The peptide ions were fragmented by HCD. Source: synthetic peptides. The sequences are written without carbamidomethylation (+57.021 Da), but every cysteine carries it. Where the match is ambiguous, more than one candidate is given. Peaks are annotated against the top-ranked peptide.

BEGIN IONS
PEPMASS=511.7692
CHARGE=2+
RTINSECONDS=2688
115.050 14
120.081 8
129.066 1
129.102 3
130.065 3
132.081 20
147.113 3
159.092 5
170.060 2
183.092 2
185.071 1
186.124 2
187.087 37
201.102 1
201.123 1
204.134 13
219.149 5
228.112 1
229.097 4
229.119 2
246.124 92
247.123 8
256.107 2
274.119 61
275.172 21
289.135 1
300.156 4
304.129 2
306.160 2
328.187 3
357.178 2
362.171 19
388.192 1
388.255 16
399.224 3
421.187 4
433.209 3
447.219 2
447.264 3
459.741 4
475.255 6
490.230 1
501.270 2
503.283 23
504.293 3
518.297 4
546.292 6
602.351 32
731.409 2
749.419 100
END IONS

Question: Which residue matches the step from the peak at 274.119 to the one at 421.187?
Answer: The gap equals 147.068 and corresponds to phenylalanine (F), which has a residue mass of 147.068.

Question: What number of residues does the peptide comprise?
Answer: The peptide is 9 residues long.

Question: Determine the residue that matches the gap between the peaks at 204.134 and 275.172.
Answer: A residue mass of 71.037, that of alanine (A), matches the observed gap of 71.038.

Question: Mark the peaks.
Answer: 120.081 (imm F) | 129.066 (internal AG) | 129.102 (y1-H2O) | 147.113 (y1) | 159.092 (imm W) | 186.124 (y2-H2O) | 201.123 (internal DL-CO) | 204.134 (y2) | 229.119 (internal DL) | 246.124 (a2) | 256.107 (b2-H2O) | 274.119 (b2) | 275.172 (y3) | 300.156 (internal DLA) | 328.187 (internal VDL) | 357.178 (internal DLAG) | 362.171 (internal FVD) | 388.255 (y4) | 399.224 (internal VDLA) | 421.187 (b3) | 459.741 (y8-NH3(2+)) | 475.255 (internal FVDL) | 503.283 (y5) | 602.351 (y6) | 731.409 (y7-H2O) | 749.419 (y7)

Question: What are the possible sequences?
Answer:
1. SWFVDLAGK, probability 99%

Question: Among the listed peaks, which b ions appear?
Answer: b2 and b3.